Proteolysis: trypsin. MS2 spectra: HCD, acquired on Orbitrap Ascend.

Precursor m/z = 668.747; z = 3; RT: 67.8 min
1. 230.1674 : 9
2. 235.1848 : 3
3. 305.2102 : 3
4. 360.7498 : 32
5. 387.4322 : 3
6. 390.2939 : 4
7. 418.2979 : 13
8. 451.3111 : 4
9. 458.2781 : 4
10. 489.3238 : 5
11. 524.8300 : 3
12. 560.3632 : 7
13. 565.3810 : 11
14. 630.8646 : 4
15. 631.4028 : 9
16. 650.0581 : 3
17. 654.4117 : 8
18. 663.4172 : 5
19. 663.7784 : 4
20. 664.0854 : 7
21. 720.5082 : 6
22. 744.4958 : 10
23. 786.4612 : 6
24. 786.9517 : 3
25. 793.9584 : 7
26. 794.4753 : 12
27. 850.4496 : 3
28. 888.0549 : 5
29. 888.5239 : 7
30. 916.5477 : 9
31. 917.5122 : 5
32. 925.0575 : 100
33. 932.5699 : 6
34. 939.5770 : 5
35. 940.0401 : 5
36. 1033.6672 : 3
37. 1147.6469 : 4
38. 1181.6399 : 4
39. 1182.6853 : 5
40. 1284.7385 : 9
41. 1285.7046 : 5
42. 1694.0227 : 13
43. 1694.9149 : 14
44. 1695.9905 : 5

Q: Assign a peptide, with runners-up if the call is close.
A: [TMTpro]-IAAAILNTPDLRK[TMTpro] [99%]

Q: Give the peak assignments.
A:
y1+: 451.31
y3+: 720.51
y3++: 360.75
y5+: 932.57
y7+: 1147.65
y8++: 630.86
y12++: 793.96
b1+: 418.30
b2+: 489.32
b3+: 560.36
b4+: 631.40
b5+: 744.50
b10+: 1284.74
y5-NH3++: 458.28
a1+: 390.29
intact tag: 305.21

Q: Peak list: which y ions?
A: y1, y3, y5, y7, y8 and y12.

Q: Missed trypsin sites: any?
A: 1, C-terminal to R12.

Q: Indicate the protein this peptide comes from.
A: Aspartate aminotransferase, mitochondrial (GOT2, P00505, Homo sapiens), residues 326 to 338.

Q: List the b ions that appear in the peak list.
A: b1, b2, b3, b4, b5 and b10.